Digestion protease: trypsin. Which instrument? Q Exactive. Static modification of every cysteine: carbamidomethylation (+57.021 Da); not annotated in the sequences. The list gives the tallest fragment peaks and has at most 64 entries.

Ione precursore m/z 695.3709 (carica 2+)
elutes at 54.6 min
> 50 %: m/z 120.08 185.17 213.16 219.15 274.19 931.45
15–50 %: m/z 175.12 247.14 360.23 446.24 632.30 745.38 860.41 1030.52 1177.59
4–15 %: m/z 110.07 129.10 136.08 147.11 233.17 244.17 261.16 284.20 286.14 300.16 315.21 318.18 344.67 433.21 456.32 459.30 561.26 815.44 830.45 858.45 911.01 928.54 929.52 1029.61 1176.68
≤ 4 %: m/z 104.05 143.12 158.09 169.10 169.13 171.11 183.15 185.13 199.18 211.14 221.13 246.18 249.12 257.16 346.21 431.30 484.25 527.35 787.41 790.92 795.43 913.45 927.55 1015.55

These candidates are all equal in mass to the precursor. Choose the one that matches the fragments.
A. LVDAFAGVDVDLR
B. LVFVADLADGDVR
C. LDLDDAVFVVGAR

Best fit: B

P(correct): 0.99
Assignments:
| m/z | ion |
|---|---|
| 175.12 | y_1 |
| 274.19 | y_2 |
| 446.24 | y_4 |
| 561.26 | y_5 |
| 632.30 | y_6 |
| 745.38 | y_7 |
| 860.41 | y_8 |
| 931.45 | y_9 |
| 1030.52 | y_10 |
| 1177.59 | y_11 |
| 213.16 | b_2 |
| 360.23 | b_3 |
| 459.30 | b_4 |
| 158.09 | y_1-NH3 |
| 257.16 | y_2-NH3 |
| 185.17 | a_2 |
| 431.30 | a_4 |
| 143.12 | internal VA-CO |
| 171.11 | internal VA |
| 185.13 | internal LA |
| 219.15 | internal VF-CO |
| 247.14 | internal VF |
| 286.14 | internal VAD |
| 300.16 | internal ADL |
| 318.18 | internal FVA |
| 346.21 | internal VFV |
| 433.21 | internal FVAD |
| 120.08 | Imm-F |